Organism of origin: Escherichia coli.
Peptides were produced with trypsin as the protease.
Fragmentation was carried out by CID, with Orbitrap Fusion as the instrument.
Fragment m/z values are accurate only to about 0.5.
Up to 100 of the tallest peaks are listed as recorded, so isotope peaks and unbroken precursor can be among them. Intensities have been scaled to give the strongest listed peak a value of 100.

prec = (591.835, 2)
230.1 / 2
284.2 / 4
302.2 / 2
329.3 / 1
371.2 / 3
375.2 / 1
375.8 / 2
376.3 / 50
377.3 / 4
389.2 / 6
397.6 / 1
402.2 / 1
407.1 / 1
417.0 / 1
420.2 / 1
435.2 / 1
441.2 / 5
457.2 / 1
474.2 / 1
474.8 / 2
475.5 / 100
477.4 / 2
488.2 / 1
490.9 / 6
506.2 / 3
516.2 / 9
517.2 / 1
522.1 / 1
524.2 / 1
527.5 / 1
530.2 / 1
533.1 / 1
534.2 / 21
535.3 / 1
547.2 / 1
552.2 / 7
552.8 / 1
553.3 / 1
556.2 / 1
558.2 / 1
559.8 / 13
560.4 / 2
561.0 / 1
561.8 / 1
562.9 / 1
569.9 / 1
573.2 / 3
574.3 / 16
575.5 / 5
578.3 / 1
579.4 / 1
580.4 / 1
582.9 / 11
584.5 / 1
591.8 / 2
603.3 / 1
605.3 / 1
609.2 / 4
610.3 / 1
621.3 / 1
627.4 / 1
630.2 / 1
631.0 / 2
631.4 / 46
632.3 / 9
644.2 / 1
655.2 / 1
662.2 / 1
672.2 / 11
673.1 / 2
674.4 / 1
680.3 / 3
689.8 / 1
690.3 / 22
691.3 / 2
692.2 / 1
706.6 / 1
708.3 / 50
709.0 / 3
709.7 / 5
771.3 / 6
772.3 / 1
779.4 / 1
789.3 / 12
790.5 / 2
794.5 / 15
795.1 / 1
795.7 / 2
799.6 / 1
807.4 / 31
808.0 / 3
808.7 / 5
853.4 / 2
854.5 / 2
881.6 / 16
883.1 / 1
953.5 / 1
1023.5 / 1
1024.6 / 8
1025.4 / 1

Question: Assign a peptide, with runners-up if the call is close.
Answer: DSVSYGVVK[TMT6plex] [99%]

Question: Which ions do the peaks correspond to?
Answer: 376.3: y1; 475.5: y2; 574.3: y3; 631.4: y4; 794.5: y5; 881.6: y6; 441.2: y6^2+; 490.9: y7^2+; 302.2: b3; 389.2: b4; 552.2: b5; 609.2: b6; 708.3: b7; 807.4: b8; 284.2: b3-H2O; 371.2: b4-H2O; 534.2: b5-H2O; 690.3: b7-H2O; 789.3: b8-H2O; 680.3: a7; 582.9: precursor-H2O^2+; 377.3: y1 iso1; 535.3: b5-H2O iso1; 610.3: b6 iso1; 632.3: y4 iso1; 691.3: b7-H2O iso1; 790.5: b8-H2O iso1

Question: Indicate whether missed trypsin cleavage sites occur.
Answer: Missed sites: 0.